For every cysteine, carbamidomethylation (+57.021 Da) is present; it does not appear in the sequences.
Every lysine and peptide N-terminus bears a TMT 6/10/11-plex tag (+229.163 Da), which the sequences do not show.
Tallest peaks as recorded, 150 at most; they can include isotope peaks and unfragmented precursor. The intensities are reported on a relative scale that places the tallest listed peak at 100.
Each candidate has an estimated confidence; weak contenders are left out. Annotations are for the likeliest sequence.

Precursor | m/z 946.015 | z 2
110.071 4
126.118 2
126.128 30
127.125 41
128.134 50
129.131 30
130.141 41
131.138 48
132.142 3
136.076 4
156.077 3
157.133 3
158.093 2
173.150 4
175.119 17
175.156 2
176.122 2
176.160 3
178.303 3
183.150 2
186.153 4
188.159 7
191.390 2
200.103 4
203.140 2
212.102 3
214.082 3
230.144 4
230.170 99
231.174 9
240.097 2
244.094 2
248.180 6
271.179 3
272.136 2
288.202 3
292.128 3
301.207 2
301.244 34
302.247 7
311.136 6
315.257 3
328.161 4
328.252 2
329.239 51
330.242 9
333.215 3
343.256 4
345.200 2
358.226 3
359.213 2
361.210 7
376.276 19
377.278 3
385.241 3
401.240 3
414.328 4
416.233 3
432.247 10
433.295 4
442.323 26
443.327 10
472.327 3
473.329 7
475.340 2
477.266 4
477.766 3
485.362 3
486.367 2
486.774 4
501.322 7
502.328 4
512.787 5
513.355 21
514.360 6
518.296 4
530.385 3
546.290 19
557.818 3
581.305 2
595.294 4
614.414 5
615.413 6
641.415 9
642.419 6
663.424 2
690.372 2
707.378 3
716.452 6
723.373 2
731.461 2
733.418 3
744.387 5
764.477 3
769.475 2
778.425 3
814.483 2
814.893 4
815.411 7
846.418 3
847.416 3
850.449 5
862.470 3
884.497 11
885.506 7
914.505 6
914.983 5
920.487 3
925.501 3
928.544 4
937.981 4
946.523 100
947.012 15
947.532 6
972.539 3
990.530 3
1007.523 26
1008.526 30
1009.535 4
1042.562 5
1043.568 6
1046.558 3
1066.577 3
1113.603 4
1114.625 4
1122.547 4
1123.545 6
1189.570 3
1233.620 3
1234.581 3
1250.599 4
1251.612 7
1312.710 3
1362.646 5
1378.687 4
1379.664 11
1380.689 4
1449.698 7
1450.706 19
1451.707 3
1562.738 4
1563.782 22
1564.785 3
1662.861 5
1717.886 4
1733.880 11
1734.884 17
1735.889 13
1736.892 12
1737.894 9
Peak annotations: 126.118: reporter ion; 126.128: reporter ion; 127.125: reporter ion; 128.134: reporter ion; 129.131: reporter ion; 130.141: reporter ion; 131.138: reporter ion; 132.142: reporter ion M+1; 136.076: imm. Y; 158.093: y1-NH3; 175.119: y1; 176.122: y1 M+1; 230.170: intact tag; 231.174: intact tag M+1; 271.179: y2-NH3; 288.202: y2; 301.244: a1; 302.247: a1 M+1; 328.161: int. AQQ; 329.239: b1; 330.242: b1 M+1; 414.328: a2; 442.323: b2; 443.327: b2 M+1; 485.362: a3; 513.355: b3; 514.360: b3 M+1; 641.415: b4; 642.419: b4 M+1; 707.378: y5; 769.475: b5; 778.425: y6; 884.497: b6; 885.506: b6 M+1; 920.487: y8; 1007.523: y9; 1008.526: y9 M+1; 1009.535: y9 M+2; 1042.562: b8; 1043.568: b8 M+1; 1113.603: b9; 1122.547: y10; 1250.599: y11; 1312.710: b11; 1378.687: y12; 1449.698: y13
Ranking:
1. VLAQQDSAAAQQYIR	99%
Molecular formula: C79[13C]4H136N23[15N]O26; Source protein: TBC1 domain family, member 19 (Tbc1d19, Q8VDV7); Neutral mass: 1890.015 Da

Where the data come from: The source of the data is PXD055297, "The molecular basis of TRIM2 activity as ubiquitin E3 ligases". Species in the dataset: Homo sapiens and Mus musculus. Protein digestion was performed with trypsin. Which fragmentation method? HCD.